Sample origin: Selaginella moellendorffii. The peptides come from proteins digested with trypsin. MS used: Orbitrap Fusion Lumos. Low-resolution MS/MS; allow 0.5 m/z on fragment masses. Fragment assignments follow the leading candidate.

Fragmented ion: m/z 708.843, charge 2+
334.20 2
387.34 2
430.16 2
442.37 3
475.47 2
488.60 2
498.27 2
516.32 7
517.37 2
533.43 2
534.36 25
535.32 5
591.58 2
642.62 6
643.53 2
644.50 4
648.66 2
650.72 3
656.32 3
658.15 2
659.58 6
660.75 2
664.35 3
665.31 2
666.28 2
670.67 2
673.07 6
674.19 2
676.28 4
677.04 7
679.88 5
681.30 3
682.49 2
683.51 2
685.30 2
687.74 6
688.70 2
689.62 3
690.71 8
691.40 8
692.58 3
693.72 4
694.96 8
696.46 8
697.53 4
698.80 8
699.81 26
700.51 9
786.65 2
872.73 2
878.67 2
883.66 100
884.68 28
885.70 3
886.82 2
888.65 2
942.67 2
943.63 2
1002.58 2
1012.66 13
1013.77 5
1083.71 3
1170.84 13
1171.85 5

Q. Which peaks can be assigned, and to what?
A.
ion	m/z
y4	475.47
y6	689.62
y8	883.66
y8²⁺	442.37
y9	1012.66
y10	1083.71
y11	1170.84
y12²⁺	659.58
b5	534.36
b9	942.67
b4-H2O	387.34
b5-H2O	516.32
precursor-H2O²⁺	699.81
b5 13C	535.32
y8 13C	884.68
y9 13C	1013.77
y11 13C	1171.85

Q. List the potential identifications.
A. VM(ox)SAEPPDVTQAR (confident, 99%)

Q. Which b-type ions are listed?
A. b5 and b9.

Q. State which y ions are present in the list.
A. y4, y6, y8, y9, y10, y11 and y12.